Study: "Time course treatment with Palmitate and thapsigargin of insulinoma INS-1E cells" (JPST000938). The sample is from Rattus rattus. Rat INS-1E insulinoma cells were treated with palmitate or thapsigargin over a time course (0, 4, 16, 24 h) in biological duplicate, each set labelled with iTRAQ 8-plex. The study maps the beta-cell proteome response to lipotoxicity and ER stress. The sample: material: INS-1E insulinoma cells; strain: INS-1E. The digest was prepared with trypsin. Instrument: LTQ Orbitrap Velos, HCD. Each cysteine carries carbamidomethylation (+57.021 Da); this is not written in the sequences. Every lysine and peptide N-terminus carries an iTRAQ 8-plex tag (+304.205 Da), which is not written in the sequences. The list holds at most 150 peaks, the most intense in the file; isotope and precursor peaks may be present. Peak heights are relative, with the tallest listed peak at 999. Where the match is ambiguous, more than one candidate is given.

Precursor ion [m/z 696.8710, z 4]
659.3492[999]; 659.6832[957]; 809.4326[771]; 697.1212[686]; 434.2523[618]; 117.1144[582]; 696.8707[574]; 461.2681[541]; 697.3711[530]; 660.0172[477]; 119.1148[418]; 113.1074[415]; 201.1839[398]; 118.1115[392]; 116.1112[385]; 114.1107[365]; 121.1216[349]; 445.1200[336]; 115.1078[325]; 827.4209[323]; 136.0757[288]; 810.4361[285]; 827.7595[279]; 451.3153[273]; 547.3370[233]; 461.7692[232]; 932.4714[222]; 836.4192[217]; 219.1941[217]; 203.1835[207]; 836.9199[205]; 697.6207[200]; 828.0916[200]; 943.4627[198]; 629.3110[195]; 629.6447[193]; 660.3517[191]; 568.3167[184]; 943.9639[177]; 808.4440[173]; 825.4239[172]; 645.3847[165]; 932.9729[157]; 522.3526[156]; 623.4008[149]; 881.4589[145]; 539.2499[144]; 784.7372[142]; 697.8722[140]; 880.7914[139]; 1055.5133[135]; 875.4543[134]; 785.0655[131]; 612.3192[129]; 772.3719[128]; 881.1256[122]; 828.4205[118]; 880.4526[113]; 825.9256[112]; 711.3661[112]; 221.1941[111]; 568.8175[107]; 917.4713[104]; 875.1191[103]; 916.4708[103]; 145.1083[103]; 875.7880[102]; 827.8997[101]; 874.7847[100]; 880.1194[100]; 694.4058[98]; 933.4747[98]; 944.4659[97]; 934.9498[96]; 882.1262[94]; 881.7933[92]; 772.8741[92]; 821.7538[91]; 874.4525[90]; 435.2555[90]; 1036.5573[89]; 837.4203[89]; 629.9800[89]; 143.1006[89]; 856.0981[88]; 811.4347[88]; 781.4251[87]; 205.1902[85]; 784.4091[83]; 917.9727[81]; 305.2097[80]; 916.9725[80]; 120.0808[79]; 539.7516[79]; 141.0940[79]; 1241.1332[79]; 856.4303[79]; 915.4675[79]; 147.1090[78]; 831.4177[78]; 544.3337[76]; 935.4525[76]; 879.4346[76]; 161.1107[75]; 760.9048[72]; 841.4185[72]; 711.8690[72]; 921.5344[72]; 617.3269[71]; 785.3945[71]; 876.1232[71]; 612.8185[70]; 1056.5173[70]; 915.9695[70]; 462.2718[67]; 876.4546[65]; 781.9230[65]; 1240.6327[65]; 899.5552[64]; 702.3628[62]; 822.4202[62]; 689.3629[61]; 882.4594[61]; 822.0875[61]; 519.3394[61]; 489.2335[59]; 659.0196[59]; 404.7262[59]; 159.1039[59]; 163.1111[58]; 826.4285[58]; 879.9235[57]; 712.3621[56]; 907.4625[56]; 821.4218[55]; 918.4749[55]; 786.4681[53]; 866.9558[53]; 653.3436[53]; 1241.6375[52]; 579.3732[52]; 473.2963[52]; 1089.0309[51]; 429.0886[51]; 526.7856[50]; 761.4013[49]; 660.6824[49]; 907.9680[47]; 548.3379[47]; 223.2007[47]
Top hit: no reliable match
Neutral mass: 2783.455 Da